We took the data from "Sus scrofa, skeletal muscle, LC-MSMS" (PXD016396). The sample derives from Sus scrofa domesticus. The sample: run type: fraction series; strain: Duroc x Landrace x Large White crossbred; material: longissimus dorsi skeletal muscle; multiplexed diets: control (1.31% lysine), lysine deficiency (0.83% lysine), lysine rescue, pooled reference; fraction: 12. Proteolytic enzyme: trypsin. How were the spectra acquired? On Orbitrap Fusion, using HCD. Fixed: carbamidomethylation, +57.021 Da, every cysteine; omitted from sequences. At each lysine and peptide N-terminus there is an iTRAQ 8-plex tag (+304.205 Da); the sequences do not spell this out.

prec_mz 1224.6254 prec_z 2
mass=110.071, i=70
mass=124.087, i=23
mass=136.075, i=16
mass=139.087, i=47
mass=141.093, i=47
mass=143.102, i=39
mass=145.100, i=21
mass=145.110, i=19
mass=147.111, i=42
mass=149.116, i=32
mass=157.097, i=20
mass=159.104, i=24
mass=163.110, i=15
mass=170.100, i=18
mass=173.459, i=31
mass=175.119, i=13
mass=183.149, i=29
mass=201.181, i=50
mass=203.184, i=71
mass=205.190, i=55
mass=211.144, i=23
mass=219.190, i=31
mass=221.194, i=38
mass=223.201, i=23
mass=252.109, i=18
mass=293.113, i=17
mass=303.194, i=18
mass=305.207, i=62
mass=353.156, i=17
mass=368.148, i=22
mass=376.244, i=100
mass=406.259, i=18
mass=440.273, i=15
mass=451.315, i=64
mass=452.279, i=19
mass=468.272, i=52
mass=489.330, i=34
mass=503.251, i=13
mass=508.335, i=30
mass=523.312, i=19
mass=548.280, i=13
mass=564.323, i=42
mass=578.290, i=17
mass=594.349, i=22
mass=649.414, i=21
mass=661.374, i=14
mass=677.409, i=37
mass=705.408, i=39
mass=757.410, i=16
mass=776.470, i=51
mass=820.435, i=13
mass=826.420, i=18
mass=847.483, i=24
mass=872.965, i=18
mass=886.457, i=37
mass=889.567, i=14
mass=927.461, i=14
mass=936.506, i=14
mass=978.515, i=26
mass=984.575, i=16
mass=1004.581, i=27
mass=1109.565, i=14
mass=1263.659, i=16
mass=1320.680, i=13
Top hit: TTGIVLDSGDGVTHNVPIYEG 99%
Elemental formula: C100[13C]7H170N27[15N]O37
Calculated mass: 2447.2487 Da
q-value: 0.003
Termini: one end was not made by the enzyme
Order taken from the database: T2-G3, S8-D10, V12-N15, P17-I18, Y19-G21
What each peak is: 110.071 [imm(H)] | 136.075 [imm(Y)] | 353.156 [internal-THN] | 368.148 [y3] | 406.259 [b1] | 564.323 [b3] | 578.290 [y5] | 649.414 [a4] | 677.409 [b4] | 776.470 [b5] | 820.435 [b14-H2O^2] | 886.457 [b15^2] | 889.567 [b6] | 927.461 [b16-NH3^2] | 1004.581 [b7] | 1263.659 [b10] | 1320.680 [b11]